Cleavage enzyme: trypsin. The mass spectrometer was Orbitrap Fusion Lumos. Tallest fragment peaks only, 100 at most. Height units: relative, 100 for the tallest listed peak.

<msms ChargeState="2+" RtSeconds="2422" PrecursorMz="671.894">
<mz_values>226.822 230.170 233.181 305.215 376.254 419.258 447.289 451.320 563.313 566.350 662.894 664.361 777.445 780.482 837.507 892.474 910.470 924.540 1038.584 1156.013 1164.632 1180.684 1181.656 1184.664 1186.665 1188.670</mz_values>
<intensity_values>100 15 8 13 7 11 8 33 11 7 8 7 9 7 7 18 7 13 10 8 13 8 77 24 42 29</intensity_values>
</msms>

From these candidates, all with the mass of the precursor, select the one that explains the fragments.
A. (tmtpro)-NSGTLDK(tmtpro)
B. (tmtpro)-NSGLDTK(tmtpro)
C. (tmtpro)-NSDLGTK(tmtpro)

Answer: A, (tmtpro)-NSGTLDK(tmtpro). Series b and y, matched ions: 10 for A, 7 for B and 5 for C.

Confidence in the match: 0.99
What each peak is:
305.215	whole tag
419.258	b1
451.320	y1
563.313	b3
566.350	y2
662.894	p-H2O++
664.361	b4
777.445	b5
780.482	y4
837.507	y5
892.474	b6
924.540	y6